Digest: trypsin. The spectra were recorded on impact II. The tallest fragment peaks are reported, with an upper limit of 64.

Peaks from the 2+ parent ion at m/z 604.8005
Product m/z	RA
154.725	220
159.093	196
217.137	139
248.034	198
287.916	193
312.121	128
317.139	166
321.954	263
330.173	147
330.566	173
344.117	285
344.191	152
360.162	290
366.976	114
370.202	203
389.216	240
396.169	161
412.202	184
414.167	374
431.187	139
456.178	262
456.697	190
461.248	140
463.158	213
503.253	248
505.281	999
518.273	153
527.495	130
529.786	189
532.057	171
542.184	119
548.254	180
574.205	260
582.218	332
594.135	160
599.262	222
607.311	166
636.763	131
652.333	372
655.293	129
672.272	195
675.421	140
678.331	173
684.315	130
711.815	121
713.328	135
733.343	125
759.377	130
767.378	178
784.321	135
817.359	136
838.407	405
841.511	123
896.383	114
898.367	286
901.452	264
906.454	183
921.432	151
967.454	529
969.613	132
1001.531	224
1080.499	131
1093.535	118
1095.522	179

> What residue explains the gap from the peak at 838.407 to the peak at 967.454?
Subtraction gives 129.047, which matches the residue mass of glutamate (E) (129.043).

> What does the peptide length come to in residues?
The peptide is 10 residues long.

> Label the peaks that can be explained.
y4 505.281, y5 652.333, y6 767.378, y7 838.407, y8 967.454, y9 1095.522, y9 2+ 548.254

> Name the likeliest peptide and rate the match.
IQEADFPFNK (prob. 98%)

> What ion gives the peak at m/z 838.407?
m/z 838.407 = y7; the last 7 residues (ADFPFNK), charge 1+.